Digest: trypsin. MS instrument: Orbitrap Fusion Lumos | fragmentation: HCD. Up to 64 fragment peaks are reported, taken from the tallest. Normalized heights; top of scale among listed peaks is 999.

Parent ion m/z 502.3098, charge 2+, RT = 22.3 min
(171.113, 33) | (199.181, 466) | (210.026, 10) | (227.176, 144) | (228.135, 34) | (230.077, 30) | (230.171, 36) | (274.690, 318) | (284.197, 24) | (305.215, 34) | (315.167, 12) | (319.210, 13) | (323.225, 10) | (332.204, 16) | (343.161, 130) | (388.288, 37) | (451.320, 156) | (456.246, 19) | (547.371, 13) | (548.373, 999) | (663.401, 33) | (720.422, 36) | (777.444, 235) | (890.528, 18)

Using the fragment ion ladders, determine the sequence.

A neutral mass of 1002.605 Da follows from the precursor at m/z 502.3098 with charge 2+.

y-ion series, C-terminus onward, starting at 19.018 (water plus a proton):
y1 451.320: +432.302 = K(+304.21)
y2 548.373: +97.053 = P
y3 663.401: +115.028 = D
y4 720.422: +57.021 = G
y5 777.444: +57.022 = G
y6 890.528: +113.084 = L/I
MH+ - last y ion: 113.08 = L/I

Start at 1.007 (a proton) and follow the b series from the N-terminus:
b2 227.176: +226.169 = possibly L/I + L/I
b3 284.197: +57.021 = G
b5 456.246: +172.049 = a gap (could be D + G, in either order)
Last b ion to MH+ minus water: 529.36 = a gap (could be K(+304.21) + P, in either order)

The matched sequence, ILGGDPK[+304.2071], has a theoretical mass of 1002.603 Da. Caveat: nothing in these steps tells L from I.

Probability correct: 0.99
Interpreted peaks:
* 548.373 = y2
* 199.181 = a2
* 777.444 = y5
* 451.320 = y1
* 227.176 = b2
* 343.161 = int LGGD
* 720.422 = y4
* 305.215 = intact tag
* 228.135 = int LGG
* 171.113 = int LG
* 663.401 = y3
* 230.077 = int GGD
* 284.197 = b3
* 456.246 = b5
* 890.528 = y6